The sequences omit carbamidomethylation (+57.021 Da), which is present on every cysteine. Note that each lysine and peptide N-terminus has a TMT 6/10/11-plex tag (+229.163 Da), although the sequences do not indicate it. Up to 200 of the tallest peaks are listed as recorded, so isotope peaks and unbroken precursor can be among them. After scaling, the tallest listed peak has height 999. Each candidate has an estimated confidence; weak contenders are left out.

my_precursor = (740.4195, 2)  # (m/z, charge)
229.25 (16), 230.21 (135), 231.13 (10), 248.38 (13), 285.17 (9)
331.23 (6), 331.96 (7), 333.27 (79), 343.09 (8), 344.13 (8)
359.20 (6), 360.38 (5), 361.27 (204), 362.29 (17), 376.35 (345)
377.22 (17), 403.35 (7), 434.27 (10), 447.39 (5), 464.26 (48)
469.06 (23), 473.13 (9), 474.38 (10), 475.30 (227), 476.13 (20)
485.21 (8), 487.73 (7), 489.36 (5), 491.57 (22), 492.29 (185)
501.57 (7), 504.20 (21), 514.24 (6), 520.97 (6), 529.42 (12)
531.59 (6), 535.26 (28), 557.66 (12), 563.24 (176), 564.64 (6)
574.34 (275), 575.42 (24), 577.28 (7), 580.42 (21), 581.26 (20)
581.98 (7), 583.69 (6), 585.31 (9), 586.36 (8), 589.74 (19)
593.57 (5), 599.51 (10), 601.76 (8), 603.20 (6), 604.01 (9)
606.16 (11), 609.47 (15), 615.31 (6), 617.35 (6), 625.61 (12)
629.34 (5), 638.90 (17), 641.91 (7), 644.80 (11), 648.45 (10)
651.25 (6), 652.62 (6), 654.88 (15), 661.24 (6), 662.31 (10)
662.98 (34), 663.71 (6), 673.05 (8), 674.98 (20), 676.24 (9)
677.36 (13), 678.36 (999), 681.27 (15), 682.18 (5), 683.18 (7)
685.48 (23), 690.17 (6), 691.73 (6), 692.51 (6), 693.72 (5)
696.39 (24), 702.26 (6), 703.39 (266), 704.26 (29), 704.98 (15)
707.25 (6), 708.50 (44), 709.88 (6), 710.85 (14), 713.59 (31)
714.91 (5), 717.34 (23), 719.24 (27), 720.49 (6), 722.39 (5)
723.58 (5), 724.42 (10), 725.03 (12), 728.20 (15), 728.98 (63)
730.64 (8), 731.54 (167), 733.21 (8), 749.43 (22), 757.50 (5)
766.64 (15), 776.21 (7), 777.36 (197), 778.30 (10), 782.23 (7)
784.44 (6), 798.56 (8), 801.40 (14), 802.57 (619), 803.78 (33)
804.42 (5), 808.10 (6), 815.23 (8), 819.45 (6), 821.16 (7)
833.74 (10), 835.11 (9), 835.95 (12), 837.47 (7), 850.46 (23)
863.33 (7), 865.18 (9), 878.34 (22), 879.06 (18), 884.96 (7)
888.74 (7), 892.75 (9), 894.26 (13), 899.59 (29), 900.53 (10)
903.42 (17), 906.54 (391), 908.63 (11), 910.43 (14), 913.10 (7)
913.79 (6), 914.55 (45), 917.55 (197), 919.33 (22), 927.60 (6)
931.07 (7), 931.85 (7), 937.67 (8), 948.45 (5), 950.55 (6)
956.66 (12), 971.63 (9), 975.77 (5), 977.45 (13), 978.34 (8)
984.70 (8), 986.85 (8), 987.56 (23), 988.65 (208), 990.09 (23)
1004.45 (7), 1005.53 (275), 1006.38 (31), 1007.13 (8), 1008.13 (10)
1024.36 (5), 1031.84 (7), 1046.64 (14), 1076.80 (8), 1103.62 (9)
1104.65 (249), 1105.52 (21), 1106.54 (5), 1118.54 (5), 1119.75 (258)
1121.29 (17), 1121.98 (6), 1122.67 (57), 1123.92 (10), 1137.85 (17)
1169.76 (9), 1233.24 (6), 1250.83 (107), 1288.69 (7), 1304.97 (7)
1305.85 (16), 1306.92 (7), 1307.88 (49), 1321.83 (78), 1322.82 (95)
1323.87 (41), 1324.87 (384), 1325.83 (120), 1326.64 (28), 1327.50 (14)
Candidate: MMADVEVVK - almost certain
PTMs: only the fixed ones
Monoisotopic mass: 1478.8243 Da
Precursor error: +0.1 ppm
Cleavages seen: 8 of 8
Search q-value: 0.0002
Species: Paratrimastix pyriformis
Fragment assignments: a1 at 333.27, b1 at 361.27, b1 M+1 at 362.29, y1 at 376.35, y1 M+1 at 377.22, a2 at 464.26, y2 at 475.30, y2 M+1 at 476.13, b2 at 492.29, a3 at 535.26, b3 at 563.24, y3 at 574.34, y3 M+1 at 575.42, b4 at 678.36, y4-18 at 685.48, y4 at 703.39, y4 M+1 at 704.26, precursor-18^2 at 731.54, a5 at 749.43, b5 at 777.36, b5 M+1 at 778.30, y5 at 802.57, y6-18 at 899.59, y6-18 M+1 at 900.53, b6 at 906.54, y6 at 917.55, b7-18 at 987.56, y7 at 988.65, b7 at 1005.53, b7 M+1 at 1006.38, b8 at 1104.65, b8 M+1 at 1105.52, y8 at 1119.75

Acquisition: The sample is from Paratrimastix pyriformis. Digest: trypsin. Data were collected with CID fragmentation on Orbitrap Fusion. Fragment masses are of low resolution, good to about 0.5 m/z.